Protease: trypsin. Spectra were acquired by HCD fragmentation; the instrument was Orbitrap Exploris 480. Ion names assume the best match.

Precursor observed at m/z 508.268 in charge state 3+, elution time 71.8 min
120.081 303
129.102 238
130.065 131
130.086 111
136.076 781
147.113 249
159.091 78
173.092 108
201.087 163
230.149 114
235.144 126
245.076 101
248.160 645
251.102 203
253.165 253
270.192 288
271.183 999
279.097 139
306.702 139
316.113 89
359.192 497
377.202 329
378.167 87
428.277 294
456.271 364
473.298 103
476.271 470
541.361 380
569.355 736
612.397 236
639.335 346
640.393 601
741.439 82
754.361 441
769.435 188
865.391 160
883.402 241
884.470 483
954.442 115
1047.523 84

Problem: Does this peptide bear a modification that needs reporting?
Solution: No reportable modification.

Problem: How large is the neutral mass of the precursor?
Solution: The expression (m/z − 1.00728) × 3 evaluates to 1521.782 Da.

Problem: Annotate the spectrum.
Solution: 147.11 [y1]; 248.16 [y2]; 377.20 [y3]; 476.27 [y4]; 639.34 [y5]; 754.36 [y6]; 883.40 [y7]; 954.44 [y8]; 270.19 [b2]; 456.27 [b3]; 569.36 [b4]; 640.39 [b5]; 769.44 [b6]; 884.47 [b7]; 1047.52 [b8]; 129.10 [y1-H2O]; 130.09 [y1-NH3]; 230.15 [y2-H2O]; 359.19 [y3-H2O]; 865.39 [y7-H2O]; 253.17 [b2-NH3]; 428.28 [a3]; 541.36 [a4]; 612.40 [a5]; 741.44 [a6]; 173.09 [internal AE-CO]; 201.09 [internal AE]; 245.08 [internal ED]; 251.10 [internal DY-CO]; 279.10 [internal DY]; 316.11 [internal AED]; 378.17 [internal DYV]; 136.08 [imm. Y]; 159.09 [imm. W]

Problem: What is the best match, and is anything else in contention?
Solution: IRWIAEDYVETK (prob. 0.99)